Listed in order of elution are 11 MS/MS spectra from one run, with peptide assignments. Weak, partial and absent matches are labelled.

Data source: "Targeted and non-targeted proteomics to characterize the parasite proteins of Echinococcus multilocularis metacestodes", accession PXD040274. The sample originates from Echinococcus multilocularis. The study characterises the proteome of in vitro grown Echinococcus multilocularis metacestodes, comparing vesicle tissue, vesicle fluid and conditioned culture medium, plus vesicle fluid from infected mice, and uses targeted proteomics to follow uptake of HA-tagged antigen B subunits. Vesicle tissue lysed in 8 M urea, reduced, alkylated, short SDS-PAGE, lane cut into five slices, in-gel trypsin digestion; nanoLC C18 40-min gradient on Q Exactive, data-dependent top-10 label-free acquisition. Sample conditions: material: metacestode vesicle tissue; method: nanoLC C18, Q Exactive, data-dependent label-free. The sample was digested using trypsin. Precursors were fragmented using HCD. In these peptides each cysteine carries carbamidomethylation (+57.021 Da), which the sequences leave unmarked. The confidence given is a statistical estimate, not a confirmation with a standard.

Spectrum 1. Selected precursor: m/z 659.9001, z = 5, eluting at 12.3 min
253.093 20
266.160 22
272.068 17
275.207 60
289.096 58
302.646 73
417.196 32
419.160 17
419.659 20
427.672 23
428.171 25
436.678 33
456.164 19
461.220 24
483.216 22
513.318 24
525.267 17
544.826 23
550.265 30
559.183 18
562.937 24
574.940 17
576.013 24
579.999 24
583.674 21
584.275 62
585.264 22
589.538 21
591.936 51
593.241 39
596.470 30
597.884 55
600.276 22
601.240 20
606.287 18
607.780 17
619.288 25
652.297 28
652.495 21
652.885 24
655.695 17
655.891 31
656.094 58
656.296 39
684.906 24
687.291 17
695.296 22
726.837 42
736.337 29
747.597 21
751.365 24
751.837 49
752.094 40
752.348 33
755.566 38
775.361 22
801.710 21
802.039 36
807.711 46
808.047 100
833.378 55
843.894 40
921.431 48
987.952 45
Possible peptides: no confident match

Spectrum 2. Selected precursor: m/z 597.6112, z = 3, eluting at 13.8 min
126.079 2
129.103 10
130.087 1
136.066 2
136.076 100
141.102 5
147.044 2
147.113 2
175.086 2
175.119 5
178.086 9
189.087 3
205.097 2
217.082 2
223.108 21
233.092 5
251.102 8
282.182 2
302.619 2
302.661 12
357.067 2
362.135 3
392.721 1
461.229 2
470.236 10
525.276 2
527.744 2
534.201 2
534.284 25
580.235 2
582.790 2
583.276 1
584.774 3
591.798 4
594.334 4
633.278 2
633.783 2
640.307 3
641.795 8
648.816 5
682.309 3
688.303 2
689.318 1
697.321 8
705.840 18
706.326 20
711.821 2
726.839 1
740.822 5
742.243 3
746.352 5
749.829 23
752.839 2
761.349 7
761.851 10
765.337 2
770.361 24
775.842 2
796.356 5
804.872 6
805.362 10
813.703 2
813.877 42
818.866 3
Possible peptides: no peptide assigned

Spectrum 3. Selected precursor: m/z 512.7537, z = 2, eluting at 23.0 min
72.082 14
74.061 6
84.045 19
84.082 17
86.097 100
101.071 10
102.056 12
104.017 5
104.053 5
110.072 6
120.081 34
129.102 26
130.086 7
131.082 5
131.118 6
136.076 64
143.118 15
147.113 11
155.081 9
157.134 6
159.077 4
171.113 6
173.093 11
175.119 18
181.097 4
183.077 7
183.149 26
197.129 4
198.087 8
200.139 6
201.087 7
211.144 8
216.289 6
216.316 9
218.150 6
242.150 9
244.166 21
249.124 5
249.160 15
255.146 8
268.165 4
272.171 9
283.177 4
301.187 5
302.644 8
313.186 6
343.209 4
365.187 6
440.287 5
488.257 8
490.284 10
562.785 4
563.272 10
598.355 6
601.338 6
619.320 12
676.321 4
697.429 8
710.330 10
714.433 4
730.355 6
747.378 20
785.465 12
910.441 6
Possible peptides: no peptide assigned

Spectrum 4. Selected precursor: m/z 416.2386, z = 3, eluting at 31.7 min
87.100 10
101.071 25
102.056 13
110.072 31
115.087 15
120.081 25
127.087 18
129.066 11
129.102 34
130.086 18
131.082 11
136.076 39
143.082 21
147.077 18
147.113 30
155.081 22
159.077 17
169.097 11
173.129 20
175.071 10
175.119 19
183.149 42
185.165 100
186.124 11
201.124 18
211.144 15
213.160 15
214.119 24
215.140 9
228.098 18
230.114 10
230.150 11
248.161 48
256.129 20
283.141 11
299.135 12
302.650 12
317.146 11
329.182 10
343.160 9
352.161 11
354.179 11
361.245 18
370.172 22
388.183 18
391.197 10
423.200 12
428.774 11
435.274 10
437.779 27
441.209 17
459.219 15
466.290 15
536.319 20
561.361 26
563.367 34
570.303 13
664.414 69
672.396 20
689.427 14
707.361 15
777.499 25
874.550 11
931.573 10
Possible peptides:
#1 SASSDGKAAVLLK (confidence 65%)
Peak assignments:
| m/z | ion |
|---|---|
| 147.113 | y1 |
| 159.077 | b2 |
| 317.146 | b7²⁺ |
| 388.183 | b9²⁺ |
| 129.102 | y1-H2O |
| 130.086 | y1-NH3 |
| 228.098 | b3-H2O |
| 131.082 | a2 |
Probable co-eluting peptide: LVTGPLTFIRK, charge 3, m/z 415.60; its peaks: b2 213.160, y4 563.367, y5 664.414, y6 777.499, y7 874.550, y8 931.573

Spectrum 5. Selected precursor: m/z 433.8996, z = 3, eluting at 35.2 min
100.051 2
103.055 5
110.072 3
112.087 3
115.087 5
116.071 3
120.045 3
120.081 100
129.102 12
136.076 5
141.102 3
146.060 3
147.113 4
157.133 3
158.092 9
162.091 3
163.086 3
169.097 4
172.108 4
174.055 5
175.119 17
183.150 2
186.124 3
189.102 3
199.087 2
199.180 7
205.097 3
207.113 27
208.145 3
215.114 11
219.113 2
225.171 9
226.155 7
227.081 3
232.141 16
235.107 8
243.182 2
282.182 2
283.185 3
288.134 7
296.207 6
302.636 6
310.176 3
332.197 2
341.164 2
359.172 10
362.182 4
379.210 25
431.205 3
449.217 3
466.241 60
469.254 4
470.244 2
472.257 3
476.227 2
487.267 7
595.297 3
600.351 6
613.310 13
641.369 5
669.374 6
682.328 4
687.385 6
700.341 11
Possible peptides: not identified

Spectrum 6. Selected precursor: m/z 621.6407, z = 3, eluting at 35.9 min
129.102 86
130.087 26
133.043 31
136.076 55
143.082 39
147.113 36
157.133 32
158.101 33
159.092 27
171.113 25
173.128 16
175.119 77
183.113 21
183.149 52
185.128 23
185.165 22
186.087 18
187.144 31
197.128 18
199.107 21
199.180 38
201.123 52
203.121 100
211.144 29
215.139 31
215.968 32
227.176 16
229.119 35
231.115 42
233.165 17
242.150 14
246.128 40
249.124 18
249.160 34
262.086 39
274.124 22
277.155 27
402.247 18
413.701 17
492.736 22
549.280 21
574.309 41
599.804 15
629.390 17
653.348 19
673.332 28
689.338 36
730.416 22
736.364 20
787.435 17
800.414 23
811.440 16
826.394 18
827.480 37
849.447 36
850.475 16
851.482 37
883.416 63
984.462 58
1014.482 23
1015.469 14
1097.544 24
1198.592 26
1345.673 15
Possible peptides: unassigned

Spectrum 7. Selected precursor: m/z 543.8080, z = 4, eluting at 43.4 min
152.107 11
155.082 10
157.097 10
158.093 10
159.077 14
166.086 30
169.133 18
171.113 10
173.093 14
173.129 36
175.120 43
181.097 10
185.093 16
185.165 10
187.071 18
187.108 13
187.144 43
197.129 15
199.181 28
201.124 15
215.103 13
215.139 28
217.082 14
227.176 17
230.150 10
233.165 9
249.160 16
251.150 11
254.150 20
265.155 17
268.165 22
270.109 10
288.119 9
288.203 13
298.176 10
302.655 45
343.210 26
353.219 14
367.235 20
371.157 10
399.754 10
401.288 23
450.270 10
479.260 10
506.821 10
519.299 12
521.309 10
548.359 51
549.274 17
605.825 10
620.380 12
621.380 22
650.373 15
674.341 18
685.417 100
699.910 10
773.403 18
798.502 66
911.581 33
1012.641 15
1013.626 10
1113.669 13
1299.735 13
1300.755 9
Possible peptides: none found

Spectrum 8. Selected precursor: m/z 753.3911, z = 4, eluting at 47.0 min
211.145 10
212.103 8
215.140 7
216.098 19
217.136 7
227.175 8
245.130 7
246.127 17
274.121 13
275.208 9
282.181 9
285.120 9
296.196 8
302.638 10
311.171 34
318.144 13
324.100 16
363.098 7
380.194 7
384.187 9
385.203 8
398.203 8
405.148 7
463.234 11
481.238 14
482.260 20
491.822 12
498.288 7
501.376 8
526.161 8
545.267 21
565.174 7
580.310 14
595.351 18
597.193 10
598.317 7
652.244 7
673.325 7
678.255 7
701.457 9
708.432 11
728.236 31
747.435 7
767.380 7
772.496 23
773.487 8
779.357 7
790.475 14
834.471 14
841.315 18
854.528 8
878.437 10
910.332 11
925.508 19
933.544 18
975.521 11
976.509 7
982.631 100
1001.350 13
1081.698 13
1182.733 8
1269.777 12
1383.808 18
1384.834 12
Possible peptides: unidentified
Part of the spectrum fits: YCSDAMICIVTNPVNSTVPIAAEILKK, charge 4, m/z 752.64; its peaks: y2 275.208, b2 324.100, y4 501.376, b4 526.161, b5 597.193, y6 701.457, b6 728.236, y7 772.496, y9 982.631, b8 1001.350, y10 1081.698, y12 1269.777

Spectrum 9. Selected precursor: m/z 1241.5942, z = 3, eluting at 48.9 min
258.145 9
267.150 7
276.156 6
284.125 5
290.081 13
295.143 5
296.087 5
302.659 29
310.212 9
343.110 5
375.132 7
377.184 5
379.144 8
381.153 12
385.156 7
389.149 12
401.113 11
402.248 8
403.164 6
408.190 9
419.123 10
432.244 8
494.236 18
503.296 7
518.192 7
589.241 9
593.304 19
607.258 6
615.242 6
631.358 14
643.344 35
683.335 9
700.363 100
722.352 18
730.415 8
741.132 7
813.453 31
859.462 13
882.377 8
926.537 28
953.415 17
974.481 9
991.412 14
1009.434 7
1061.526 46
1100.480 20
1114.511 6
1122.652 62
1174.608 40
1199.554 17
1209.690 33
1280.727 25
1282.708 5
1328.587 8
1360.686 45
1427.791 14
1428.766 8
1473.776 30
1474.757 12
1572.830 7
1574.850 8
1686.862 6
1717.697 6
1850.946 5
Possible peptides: unknown

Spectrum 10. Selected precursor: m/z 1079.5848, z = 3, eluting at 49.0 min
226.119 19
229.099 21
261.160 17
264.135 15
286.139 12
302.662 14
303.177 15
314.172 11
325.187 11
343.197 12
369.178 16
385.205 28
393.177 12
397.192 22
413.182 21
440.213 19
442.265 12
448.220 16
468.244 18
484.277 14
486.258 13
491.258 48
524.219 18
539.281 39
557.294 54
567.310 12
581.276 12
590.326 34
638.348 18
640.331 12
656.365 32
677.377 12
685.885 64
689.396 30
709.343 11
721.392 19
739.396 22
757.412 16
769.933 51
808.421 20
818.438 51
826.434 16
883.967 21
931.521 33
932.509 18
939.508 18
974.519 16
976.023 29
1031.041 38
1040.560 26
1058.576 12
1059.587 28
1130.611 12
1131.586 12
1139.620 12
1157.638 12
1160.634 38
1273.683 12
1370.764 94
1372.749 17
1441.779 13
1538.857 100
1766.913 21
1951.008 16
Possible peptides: none found

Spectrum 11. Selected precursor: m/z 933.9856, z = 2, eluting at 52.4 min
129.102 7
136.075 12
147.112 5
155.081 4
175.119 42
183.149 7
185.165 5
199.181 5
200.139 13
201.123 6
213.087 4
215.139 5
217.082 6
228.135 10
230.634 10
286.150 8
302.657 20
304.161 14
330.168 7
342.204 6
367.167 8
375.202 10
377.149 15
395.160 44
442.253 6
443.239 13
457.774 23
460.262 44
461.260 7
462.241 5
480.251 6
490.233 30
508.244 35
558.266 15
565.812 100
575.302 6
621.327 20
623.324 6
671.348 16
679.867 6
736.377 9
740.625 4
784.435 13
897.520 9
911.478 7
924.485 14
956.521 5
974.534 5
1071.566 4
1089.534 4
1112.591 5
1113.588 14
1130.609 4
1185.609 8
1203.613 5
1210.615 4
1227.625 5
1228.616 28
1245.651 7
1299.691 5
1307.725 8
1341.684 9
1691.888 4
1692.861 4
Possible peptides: unassigned